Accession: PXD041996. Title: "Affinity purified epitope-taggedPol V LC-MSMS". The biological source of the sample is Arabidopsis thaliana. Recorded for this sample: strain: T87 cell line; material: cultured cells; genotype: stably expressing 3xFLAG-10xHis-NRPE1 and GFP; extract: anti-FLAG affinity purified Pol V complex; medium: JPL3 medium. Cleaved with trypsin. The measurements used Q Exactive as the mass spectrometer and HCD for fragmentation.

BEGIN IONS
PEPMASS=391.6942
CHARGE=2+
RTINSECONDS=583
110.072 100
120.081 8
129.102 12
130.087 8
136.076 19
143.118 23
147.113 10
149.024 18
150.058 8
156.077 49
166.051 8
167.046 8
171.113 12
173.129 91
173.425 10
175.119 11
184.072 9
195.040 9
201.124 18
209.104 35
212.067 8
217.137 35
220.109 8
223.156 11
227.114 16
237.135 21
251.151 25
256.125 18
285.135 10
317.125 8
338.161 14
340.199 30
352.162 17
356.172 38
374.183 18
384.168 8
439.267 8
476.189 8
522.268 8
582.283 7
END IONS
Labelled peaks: 340.199 [y3], 439.267 [y4], 212.067 [b2-NH3], 338.161 [b6-H2O^2+], 352.162 [int(DVH)], 110.072 [imm. H]
Match: NNDVHLA
Match confidence: 45%
Other candidates: none close